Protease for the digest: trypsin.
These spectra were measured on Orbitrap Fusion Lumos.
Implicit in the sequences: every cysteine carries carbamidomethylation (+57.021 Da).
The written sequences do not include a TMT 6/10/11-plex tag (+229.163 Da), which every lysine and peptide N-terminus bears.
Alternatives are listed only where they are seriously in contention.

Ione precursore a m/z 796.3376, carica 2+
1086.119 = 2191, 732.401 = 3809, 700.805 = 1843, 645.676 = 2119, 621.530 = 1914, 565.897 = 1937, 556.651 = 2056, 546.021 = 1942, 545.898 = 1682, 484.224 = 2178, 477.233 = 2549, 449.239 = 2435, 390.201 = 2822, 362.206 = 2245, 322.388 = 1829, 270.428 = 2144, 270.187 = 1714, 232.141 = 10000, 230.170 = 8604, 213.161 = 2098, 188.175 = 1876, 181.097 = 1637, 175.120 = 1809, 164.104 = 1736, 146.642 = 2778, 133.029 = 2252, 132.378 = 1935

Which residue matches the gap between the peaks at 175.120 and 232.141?
Measured gap 57.021 versus residue mass 57.021: a match to glycine (G).

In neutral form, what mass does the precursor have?
By the relation M = (m/z − 1.00728) × 2, M is 1590.661 Da.

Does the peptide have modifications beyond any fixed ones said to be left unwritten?
No.

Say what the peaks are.
| m/z | ion |
|---|---|
| 175.120 | y1 +R |
| 232.141 | y2 +G |
| 484.224 | y4 +HD |
| 390.201 | b1 +C |
| 477.233 | b2 +S |
| 362.206 | a1 |
| 449.239 | a2 |
| 230.170 | tag ion |

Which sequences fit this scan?
CSPNMCEHDGR (almost certain)